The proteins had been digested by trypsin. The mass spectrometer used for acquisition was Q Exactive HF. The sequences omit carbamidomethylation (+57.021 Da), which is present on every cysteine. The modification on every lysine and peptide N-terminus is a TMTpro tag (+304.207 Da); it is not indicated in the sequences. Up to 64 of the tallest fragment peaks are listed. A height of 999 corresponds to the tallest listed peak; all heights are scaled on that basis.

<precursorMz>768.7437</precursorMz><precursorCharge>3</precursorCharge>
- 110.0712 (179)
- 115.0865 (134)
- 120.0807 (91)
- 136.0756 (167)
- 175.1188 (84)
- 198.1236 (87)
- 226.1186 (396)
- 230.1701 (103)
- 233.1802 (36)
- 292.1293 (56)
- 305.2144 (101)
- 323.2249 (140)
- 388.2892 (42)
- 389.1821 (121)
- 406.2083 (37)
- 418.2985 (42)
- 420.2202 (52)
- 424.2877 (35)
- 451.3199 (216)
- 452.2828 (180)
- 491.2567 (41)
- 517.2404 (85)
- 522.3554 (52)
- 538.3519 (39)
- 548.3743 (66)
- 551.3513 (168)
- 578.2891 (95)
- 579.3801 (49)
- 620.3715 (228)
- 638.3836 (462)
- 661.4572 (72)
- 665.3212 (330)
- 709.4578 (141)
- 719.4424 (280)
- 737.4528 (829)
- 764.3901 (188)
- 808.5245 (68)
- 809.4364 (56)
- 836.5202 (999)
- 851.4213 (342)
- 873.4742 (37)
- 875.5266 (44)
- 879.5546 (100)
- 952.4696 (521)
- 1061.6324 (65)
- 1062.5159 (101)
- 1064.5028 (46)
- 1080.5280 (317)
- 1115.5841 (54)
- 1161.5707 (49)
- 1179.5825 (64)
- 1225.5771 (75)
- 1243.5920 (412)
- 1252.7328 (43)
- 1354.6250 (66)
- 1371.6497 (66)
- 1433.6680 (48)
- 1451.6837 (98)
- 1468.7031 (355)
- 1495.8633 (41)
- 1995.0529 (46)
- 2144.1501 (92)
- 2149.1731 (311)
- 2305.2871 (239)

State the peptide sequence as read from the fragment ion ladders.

The precursor ion at m/z 768.7437 carries charge 3+, so its neutral mass is 2303.209 Da.

Here is the y series, read from the C-terminus and starting from water plus a proton (19.018):
y1 175.1188: +156.1010 = R
y ion 420.2202: +245.1014 = a gap (could be M + N, in either order)
y ion 491.2567: +71.0365 = A
y ion 578.2891: +87.0324 = S
y ion 665.3212: +87.0321 = S
y ion 764.3901: +99.0689 = V
y ion 851.4213: +87.0312 = S
y ion 952.4696: +101.0483 = T
y ion 1080.5280: +128.0584 = Q
y ion 1243.5920: +163.0640 = Y
y ion 1371.6497: +128.0577 = Q
y ion 1468.7031: +97.0534 = P
What is left from the last y ion to MH+: 835.51 = a stretch that the mass alone does not identify

The b series goes from the N-terminus, and its starting value is a proton (1.007):
b1 452.2828: +451.2755 = F with the terminal +304.21
b2 551.3513: +99.0685 = V
b3 638.3836: +87.0323 = S
b4 737.4528: +99.0692 = V
b5 836.5202: +99.0674 = V
b7 1061.6324: +225.1122 = a gap (could be P + Q, in either order)

Partial sequence: FVSVVPQYQTSVSSA<gap 245.1014>R.

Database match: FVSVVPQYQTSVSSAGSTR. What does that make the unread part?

Gap 245.1014 -> GST (245.101)
Peptide mass: 2303.208 Da (calculated).

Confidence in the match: 99%
Peak labels:
120.08 → imm. F
136.08 → imm. Y
175.12 → y1
198.12 → int PQ-CO
226.12 → int PQ
292.13 → int QY
305.21 → intact tag
389.18 → int PQY
420.22 → y4
424.29 → a1
452.28 → b1
491.26 → y5
517.24 → int PQYQ
551.35 → b2
578.29 → y6
620.37 → b3-H2O
638.38 → b3
665.32 → y7
709.46 → a4
719.44 → b4-H2O
737.45 → b4
764.39 → y8
808.52 → a5
836.52 → b5
851.42 → y9
952.47 → y10
1061.63 → b7
1062.52 → y11-H2O
1080.53 → y11
1225.58 → y12-H2O
1243.59 → y12
1354.63 → y13-NH3
1371.65 → y13
1451.68 → y14-NH3
1468.70 → y14